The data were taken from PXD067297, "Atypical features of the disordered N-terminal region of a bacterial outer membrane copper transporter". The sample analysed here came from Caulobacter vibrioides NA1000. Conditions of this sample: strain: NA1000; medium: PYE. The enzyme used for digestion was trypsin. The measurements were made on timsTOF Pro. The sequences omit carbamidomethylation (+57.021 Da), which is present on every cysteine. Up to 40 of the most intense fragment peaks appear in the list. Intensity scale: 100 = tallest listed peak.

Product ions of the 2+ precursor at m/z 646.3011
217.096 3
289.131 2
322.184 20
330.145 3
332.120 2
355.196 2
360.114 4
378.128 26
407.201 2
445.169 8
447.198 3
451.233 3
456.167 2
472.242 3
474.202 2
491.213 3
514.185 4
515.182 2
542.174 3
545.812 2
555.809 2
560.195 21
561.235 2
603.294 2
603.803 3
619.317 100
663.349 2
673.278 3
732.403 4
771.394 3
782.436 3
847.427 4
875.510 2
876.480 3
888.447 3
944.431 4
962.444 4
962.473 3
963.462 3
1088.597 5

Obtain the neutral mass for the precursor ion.
Using (m/z − 1.00728) × 2, the mass is 1290.588 Da.

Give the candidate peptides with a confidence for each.
[Gln->pyro-Glu]-QAFDDLPAEFR (0.99)

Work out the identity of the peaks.
y(2) 322.18; b(3) 330.15; internal-FDD 378.13; b(4) 445.17; y(3) 451.23; internal-FDDL 491.21; b(5) 560.20; y(5) 619.32; b(6) 673.28; y(6) 732.40; y(7) 847.43; y(8)-H2O 944.43; y(8) 962.44

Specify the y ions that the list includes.
y2, y3, y5, y6, y7 and y8.

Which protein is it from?
Acetylglutamate kinase (CCNA_03597, A0A0H3CCM0), residues 20 to 30.

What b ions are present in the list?
b3, b4, b5 and b6.

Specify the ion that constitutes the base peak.
For m/z 619.317, the assignment is y(5): the last 5 residues (PAEFR), charge 1+.